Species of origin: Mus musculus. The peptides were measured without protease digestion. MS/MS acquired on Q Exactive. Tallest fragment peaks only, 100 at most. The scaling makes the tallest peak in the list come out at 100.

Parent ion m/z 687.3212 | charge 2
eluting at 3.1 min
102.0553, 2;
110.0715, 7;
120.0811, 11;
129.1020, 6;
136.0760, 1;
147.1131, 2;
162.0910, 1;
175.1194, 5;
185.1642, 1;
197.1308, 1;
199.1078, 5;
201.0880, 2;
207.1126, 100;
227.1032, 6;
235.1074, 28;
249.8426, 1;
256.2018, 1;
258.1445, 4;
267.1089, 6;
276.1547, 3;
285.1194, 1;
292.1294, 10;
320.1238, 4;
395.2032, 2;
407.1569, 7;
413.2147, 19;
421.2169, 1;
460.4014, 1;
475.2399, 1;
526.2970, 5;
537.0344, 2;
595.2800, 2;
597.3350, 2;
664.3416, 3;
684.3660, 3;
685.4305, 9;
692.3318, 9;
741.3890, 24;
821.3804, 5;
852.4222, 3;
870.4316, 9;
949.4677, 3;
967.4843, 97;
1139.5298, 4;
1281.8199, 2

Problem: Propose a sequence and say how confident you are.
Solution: SFGDPEGSALHEK (99%)

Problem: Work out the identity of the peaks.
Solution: imm. E = 102.0553, imm. H = 110.0715, imm. F = 120.0811, y1-H2O = 129.1020, y1 = 147.1131, int. PE-CO = 199.1078, a2 = 207.1126, int. PE = 227.1032, b2 = 235.1074, y2-H2O = 258.1445, int. HE = 267.1089, y2 = 276.1547, b3 = 292.1294, int. FGD = 320.1238, y3-H2O = 395.2032, b4 = 407.1569, y3 = 413.2147, y9-H2O 2+ = 475.2399, y4 = 526.2970, y5 = 597.3350, y6 = 684.3660, y7 = 741.3890, y8-H2O = 852.4222, y8 = 870.4316, y9-H2O = 949.4677, y9 = 967.4843, y11 = 1139.5298

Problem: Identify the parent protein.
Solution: Alpha-defensin 20 (Defa20, Q45VN2), residues 45 to 57; number of other genes with the same peptide: 1.

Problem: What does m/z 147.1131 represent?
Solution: The peak at m/z 147.1131 comes from y1, that is, the last residue (K), charge 1+.

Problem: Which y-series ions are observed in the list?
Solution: y1, y2, y3, y4, y5, y6, y7, y8, y9 and y11.

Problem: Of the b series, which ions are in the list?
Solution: b2, b3 and b4.